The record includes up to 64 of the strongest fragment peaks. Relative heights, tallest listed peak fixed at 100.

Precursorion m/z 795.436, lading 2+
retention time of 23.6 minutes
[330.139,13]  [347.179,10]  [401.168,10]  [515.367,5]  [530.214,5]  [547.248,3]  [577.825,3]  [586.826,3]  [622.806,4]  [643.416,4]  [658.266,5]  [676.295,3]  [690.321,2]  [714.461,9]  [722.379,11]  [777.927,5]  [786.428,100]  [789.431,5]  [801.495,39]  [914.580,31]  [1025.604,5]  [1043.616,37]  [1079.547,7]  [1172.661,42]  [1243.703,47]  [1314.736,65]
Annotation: 515.367: y4; 643.416: y5; 714.461: y6; 801.495: y7; 914.580: y8; 1043.616: y9; 1172.661: y10; 586.826: y10^2; 1243.703: y11; 1314.736: y12; 547.248: b5; 676.295: b6; 722.379: b13^2; 1025.604: y9-18; 577.825: y10-18^2; 330.139: b3-17; 786.428: prec-18^2; 401.168: internal-AAEE
Proposed peptides: {"QFAAEEISAQVLRK": "very high"}
Calculated mass: 1588.8573 Da; Matched intensity: 91%; Bonds covered: 10 of 13; Order not shown by the fragments: Q1-F2, V11-R13

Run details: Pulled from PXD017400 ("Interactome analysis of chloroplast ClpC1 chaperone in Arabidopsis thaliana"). The sample was taken from Arabidopsis thaliana. Conditions of this sample: material: rosette leaf, StrepTactin affinity eluate. Proteolytic enzyme: trypsin. Instrument used: Q Exactive.